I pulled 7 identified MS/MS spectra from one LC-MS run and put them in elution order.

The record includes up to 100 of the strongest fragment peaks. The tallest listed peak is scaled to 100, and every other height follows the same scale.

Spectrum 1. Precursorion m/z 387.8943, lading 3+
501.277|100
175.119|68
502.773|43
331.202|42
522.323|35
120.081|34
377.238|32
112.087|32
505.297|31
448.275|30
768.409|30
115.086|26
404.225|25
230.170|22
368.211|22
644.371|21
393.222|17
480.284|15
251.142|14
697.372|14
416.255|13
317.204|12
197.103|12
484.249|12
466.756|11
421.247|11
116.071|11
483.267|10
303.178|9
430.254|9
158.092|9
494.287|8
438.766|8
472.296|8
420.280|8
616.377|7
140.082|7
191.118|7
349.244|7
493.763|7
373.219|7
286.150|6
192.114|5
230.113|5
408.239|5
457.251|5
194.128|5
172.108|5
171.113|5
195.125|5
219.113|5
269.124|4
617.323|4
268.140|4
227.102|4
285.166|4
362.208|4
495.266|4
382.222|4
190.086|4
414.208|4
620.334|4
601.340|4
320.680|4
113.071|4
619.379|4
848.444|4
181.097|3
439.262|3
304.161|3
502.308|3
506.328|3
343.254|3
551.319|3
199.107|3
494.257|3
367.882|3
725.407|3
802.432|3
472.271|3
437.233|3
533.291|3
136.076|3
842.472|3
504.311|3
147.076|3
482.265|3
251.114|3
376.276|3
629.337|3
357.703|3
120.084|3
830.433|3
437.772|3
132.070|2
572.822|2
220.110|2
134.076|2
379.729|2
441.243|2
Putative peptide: [+229.1629]-FAGRPTQR - high
Fragment assignments: 175.12 is y1; 303.18 is y2; 404.23 is y3; 501.28 is y4; 251.14 is y4^2+; 357.70 is y6^2+; 393.22 is y7^2+; 377.24 is b1; 448.28 is b2; 505.30 is b3; 331.20 is b4^2+; 379.73 is b5^2+; 430.25 is b6^2+; 494.29 is b7^2+; 158.09 is y1-NH3; 285.17 is y2-H2O; 286.15 is y2-NH3; 483.27 is y4-H2O; 484.25 is y4-NH3; 320.68 is y5-NH3^2+; 697.37 is y6-NH3; 768.41 is y7-NH3; 644.37 is b4-NH3; 842.47 is b6-NH3; 421.25 is b6-H2O^2+; 349.24 is a1; 420.28 is a2; 382.22 is precursor-NH3^3+; 171.11 is int(PT-CO); 181.10 is int(PT-H2O); 199.11 is int(PT); 230.11 is int(TQ); 112.09 is Imm-R-NH3; 120.08 is Imm-F; 230.17 is intact tag

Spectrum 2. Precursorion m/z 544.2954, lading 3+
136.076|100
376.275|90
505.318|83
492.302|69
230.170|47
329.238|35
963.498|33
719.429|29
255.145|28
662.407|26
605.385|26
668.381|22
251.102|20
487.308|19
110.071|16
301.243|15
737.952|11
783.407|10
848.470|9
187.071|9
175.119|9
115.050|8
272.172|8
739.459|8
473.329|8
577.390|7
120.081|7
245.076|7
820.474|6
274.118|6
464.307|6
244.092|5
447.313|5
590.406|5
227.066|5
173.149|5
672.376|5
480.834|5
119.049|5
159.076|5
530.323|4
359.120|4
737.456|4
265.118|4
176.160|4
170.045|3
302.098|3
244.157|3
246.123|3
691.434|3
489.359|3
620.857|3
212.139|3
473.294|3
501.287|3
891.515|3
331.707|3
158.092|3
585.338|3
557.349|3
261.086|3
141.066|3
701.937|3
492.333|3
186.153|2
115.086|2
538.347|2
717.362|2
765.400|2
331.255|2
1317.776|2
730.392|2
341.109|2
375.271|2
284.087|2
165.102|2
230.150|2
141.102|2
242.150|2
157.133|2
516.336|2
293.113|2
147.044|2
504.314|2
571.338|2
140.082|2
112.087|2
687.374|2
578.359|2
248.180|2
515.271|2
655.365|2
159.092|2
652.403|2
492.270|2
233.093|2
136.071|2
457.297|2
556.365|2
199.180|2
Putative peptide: [+229.1629]-VYIGGEDYEK[+229.1629] - high
Fragment assignments: 376.28 is y1; 505.32 is y2; 668.38 is y3; 783.41 is y4; 329.24 is b1; 492.30 is b2; 605.39 is b3; 662.41 is b4; 719.43 is b5; 848.47 is b6; 963.50 is b7; 487.31 is y2-H2O; 244.16 is y2-H2O^2+; 765.40 is y4-H2O; 301.24 is a1; 464.31 is a2; 577.39 is a3; 691.43 is a5; 820.47 is a6; 115.05 is int(GG); 159.08 is int(GE-CO); 187.07 is int(GE); 227.07 is int(ED-H2O); 244.09 is int(GGE); 245.08 is int(ED); 265.12 is int(YE-CO); 284.09 is int(GED-H2O); 293.11 is int(YE); 302.10 is int(GED); 359.12 is int(GGED); 136.08 is Imm-Y; 230.17 is intact tag

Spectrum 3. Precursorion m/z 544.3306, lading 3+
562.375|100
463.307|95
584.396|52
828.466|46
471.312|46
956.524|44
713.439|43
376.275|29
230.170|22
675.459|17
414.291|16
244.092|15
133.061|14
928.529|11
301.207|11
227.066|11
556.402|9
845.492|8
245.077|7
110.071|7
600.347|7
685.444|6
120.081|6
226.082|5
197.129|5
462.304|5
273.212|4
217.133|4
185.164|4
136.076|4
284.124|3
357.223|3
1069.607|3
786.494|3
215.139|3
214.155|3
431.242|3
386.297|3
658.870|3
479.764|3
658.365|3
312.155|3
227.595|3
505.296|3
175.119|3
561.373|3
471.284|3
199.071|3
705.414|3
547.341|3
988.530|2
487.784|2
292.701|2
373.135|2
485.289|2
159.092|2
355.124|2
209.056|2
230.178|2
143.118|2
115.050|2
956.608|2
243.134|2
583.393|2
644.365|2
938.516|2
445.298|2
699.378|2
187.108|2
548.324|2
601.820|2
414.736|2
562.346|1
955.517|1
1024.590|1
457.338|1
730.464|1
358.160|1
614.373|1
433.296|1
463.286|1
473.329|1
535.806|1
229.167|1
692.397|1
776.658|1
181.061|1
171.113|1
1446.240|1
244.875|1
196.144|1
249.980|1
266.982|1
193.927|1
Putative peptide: [+229.1629]-AIGLEDQIVSK[+229.1629] - high
Fragment assignments: 376.28 is y1; 463.31 is y2; 562.38 is y3; 675.46 is y4; 301.21 is b1; 414.29 is b2; 471.31 is b3; 584.40 is b4; 713.44 is b5; 828.47 is b6; 956.52 is b7; 1069.61 is b8; 445.30 is y2-H2O; 786.49 is y5-NH3; 600.35 is y9-H2O^2+; 938.52 is b7-H2O; 273.21 is a1; 386.30 is a2; 556.40 is a4; 685.44 is a5; 928.53 is a7; 143.12 is int(IG-CO); 171.11 is int(IG); 187.11 is int(VS); 215.14 is int(LE-CO); 227.07 is int(ED-H2O); 243.13 is int(LE); 244.09 is int(DQ); 245.08 is int(ED); 355.12 is int(EDQ-H2O); 358.16 is int(LED); 373.14 is int(EDQ); 230.17 is intact tag

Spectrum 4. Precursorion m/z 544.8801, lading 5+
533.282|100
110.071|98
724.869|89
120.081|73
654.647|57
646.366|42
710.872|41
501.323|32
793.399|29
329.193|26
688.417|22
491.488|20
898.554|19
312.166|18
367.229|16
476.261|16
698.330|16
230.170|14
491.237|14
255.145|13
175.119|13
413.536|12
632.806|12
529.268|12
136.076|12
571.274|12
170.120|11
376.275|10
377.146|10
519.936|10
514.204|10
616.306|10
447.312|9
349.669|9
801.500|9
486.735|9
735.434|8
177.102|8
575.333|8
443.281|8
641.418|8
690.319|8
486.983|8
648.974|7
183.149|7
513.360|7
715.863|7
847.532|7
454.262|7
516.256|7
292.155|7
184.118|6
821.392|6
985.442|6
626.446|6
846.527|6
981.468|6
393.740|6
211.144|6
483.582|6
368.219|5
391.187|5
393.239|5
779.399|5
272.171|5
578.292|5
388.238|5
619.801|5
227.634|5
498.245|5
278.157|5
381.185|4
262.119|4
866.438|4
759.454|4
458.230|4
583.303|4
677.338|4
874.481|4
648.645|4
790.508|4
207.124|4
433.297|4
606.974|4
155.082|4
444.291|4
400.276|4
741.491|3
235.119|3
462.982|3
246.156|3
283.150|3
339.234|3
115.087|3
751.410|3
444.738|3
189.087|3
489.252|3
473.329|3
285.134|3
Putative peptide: [+229.1629]-HSEDTADRPPLHFNDLLGFGPR - high
Fragment assignments: 175.12 is y1; 272.17 is y2; 329.19 is y3; 476.26 is y4; 533.28 is y5; 646.37 is y6; 759.45 is y7; 874.48 is y8; 367.23 is b1; 184.12 is b1^2+; 454.26 is b2; 227.63 is b2^2+; 583.30 is b3; 292.16 is b3^2+; 698.33 is b4; 349.67 is b4^2+; 985.44 is b7; 571.27 is b8^2+; 381.19 is b8^3+; 619.80 is b9^2+; 413.54 is b9^3+; 724.87 is b11^2+; 483.58 is b11^3+; 793.40 is b12^2+; 529.27 is b12^3+; 578.29 is b13^3+; 616.31 is b14^3+; 981.47 is b15^2+; 654.65 is b15^3+; 255.15 is y2-NH3; 312.17 is y3-NH3; 516.26 is y5-NH3; 283.15 is b3-H2O^2+; 391.19 is b5-H2O^2+; 715.86 is b11-H2O^2+; 339.23 is a1; 155.08 is int(GP); 183.15 is int(PL-CO); 211.14 is int(PL); 262.12 is int(FN); 285.13 is int(HF); 377.15 is int(FND); 514.20 is int(HFND); 110.07 is Imm-H; 120.08 is Imm-F; 230.17 is intact tag

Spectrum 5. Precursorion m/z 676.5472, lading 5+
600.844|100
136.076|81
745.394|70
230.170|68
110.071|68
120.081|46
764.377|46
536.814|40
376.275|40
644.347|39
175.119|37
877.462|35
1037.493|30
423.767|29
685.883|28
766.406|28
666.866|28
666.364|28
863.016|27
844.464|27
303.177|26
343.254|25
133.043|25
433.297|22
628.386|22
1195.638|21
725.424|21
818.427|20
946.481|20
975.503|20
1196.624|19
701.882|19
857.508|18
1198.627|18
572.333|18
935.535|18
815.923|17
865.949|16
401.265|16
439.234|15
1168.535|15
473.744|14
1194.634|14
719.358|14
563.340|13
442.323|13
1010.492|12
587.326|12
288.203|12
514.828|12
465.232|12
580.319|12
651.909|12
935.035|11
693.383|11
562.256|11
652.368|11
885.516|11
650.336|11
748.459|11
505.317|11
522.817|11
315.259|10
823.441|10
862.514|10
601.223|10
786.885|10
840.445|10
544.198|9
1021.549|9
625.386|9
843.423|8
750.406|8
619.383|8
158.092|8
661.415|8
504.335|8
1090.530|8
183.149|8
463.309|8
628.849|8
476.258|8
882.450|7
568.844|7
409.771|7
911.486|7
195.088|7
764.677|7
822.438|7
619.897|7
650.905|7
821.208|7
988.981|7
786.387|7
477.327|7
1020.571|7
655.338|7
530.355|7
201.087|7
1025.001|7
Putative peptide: [+229.1629]-K[+229.1629]MGAPEAGMAEYLFDK[+229.1629]HTLGHGDES - fairly high
Fragment assignments: 544.20 is y5; 601.22 is y6; 655.34 is y10^2+; 786.39 is y12^2+; 988.98 is y15^2+; 423.77 is b4^2+; 536.81 is b6^2+; 572.33 is b7^2+; 600.84 is b8^2+; 666.36 is b9^2+; 701.88 is b10^2+; 766.41 is b11^2+; 110.07 is Imm-H; 120.08 is Imm-F; 136.08 is Imm-Y; 230.17 is intact tag; 666.87 is b9^2+ isotope; 786.89 is y12^2+ isotope

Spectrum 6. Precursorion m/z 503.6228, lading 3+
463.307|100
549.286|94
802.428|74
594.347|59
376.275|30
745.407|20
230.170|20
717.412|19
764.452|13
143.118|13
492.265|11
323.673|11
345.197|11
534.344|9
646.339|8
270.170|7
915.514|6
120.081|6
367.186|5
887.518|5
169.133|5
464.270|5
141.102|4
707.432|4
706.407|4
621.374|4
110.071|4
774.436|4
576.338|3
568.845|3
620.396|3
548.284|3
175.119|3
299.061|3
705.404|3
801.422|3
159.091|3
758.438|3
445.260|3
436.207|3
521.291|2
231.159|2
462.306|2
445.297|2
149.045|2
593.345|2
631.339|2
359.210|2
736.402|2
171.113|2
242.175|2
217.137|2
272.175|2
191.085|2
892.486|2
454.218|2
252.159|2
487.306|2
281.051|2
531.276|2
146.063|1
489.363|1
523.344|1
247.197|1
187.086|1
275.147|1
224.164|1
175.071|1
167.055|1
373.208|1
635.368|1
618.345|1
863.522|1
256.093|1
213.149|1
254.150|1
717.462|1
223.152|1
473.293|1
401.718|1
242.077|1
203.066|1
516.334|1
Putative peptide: [+229.1629]-DFGPVGIMSK[+229.1629] - high
Fragment assignments: 376.28 is y1; 463.31 is y2; 594.35 is y3; 707.43 is y4; 764.45 is y5; 863.52 is y6; 345.20 is b1; 492.27 is b2; 549.29 is b3; 646.34 is b4; 745.41 is b5; 802.43 is b6; 915.51 is b7; 445.30 is y2-H2O; 223.15 is y2-H2O^2+; 576.34 is y3-H2O; 531.28 is b3-H2O; 464.27 is a2; 521.29 is a3; 618.35 is a4; 717.41 is a5; 774.44 is a6; 887.52 is a7; 143.12 is int(GI-CO); 171.11 is int(GI); 254.15 is int(GPV); 120.08 is Imm-F; 230.17 is intact tag

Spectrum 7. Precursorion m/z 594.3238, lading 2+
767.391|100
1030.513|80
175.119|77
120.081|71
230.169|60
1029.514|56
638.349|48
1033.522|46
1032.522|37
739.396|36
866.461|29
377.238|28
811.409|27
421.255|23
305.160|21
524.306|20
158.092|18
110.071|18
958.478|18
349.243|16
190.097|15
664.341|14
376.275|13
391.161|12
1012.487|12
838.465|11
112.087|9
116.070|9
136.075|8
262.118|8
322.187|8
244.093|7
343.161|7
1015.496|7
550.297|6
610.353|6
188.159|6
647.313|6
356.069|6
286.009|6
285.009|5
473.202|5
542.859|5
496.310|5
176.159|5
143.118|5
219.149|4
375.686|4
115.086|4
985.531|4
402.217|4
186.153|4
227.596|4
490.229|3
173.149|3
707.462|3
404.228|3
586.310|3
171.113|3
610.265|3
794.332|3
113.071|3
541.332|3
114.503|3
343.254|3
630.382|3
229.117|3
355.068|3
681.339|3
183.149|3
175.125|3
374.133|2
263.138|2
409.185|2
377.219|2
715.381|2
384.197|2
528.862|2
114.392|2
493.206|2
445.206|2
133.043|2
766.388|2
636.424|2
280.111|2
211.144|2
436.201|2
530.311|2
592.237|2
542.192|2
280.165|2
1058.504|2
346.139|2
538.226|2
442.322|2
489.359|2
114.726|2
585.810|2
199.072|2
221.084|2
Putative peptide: [+229.1629]-FFNEVFR - high
Fragment assignments: 175.12 is y1; 322.19 is y2; 421.26 is y3; 550.30 is y4; 664.34 is y5; 811.41 is y6; 377.24 is b1; 524.31 is b2; 638.35 is b3; 767.39 is b4; 866.46 is b5; 158.09 is y1-NH3; 305.16 is y2-NH3; 404.23 is y3-NH3; 647.31 is y5-NH3; 349.24 is a1; 496.31 is a2; 610.35 is a3; 739.40 is a4; 838.47 is a5; 585.81 is precursor-NH3^2+; 229.12 is int(EV); 244.09 is int(NE); 262.12 is int(FN); 343.16 is int(NEV); 391.16 is int(FNE); 490.23 is int(FNEV); 112.09 is Imm-R-NH3; 120.08 is Imm-F; 230.17 is intact tag

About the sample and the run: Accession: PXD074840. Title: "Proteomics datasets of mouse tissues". Sample from Mus musculus. Tissue lysis in RIPA, acetone precipitation, trypsin digestion, TMT11plex labelling, ZIC-HILIC glycopeptide enrichment; Vanquish Neo nanoLC, Orbitrap Exploris 240, DDA stepped HCD. Sample conditions: strain: C57BL/6N; sex: male and female mixed in TMT set. The enzyme used for digestion was trypsin. Recorded with HCD fragmentation (instrument: Orbitrap Exploris 240).